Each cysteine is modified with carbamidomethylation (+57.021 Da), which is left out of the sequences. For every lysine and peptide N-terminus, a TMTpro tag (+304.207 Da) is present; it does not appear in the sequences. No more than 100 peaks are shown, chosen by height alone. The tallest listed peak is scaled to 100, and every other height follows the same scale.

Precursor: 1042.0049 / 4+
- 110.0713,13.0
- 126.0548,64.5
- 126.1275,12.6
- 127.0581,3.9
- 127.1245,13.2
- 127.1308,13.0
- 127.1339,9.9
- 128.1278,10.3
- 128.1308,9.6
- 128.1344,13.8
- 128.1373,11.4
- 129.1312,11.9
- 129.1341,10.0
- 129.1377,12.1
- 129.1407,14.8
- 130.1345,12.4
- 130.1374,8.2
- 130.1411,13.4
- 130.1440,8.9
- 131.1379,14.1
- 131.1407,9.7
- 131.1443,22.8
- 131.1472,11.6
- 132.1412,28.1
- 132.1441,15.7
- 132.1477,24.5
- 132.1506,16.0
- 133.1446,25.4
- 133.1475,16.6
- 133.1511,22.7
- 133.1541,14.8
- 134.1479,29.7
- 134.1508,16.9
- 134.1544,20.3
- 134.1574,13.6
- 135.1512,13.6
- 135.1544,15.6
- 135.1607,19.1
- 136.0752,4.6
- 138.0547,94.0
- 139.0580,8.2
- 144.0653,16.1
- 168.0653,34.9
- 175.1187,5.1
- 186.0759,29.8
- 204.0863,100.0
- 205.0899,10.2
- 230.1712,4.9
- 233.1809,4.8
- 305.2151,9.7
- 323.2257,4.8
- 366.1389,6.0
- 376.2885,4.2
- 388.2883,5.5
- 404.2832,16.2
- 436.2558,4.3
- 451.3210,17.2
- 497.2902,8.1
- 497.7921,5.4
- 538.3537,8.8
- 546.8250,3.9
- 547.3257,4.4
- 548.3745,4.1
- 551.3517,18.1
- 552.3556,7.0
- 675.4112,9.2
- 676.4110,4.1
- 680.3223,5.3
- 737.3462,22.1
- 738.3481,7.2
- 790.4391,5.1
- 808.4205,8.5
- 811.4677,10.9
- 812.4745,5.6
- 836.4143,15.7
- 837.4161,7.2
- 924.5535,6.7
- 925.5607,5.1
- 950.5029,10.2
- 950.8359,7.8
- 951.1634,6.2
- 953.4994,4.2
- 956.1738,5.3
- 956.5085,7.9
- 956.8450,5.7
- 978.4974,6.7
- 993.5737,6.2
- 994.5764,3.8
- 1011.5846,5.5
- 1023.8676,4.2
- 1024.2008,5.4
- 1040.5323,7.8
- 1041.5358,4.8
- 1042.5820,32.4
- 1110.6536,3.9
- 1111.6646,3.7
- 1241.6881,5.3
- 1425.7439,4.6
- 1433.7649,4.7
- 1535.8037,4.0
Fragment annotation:
ion	m/z
imm. H	110.07
reporter	126.13
reporter	127.12
reporter	127.13
reporter	127.13
reporter	128.13
reporter	128.13
reporter	128.13
reporter	128.14
reporter	129.13
reporter	129.13
reporter	129.14
reporter	129.14
reporter	130.13
reporter	130.14
reporter	130.14
reporter	130.14
reporter	131.14
reporter	131.14
reporter	131.14
reporter	131.15
reporter	132.14
reporter	132.14
reporter	132.15
reporter	132.15
reporter	133.14
reporter	133.15
reporter	133.15
reporter	133.15
reporter	134.15
reporter	134.15
reporter	134.15
reporter	134.16
reporter	135.15
reporter	135.15
reporter	135.16
imm. Y	136.08
ox HexNAc fragment	138.05
ox HexNAc fragment iso1	139.06
ox HexNAc fragment	144.07
ox HexNAc-2H2O	168.07
ox HexNAc-H2O	186.08
ox HexNAc	204.09
ox HexNAc iso1	205.09
tag ion	305.22
ox HexHexNAc	366.14
a1	376.29
b1	404.28
y1	451.32
y2	538.35
b2	551.35
b2 iso1	552.36
y3	675.41
y3 iso1	676.41
y4	790.44
b4	811.47
b4 iso1	812.47
b5	924.55
b5 iso1	925.56
y5	953.50
b6-H2O	993.57
b6-H2O iso1	994.58
b6	1011.58
b7	1110.65
b7 iso1	1111.66
b8	1241.69
Ranking:
1) VFPYISVMVNN[Glycan:HexNAc4Hex3]GSLSYDHSK at M+1 | strong
Formula: C168[13C]14H285N31[15N]4O72S; From protein: Vesicular integral-membrane protein VIP36 (LMAN2, Q12907); Residues: 173-192

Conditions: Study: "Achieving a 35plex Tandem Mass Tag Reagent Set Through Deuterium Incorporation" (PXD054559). The origin of the sample is Homo sapiens. Recorded for this sample: material: cells. Proteins were subjected to digestion with trypsin. Precursor fragmentation: HCD.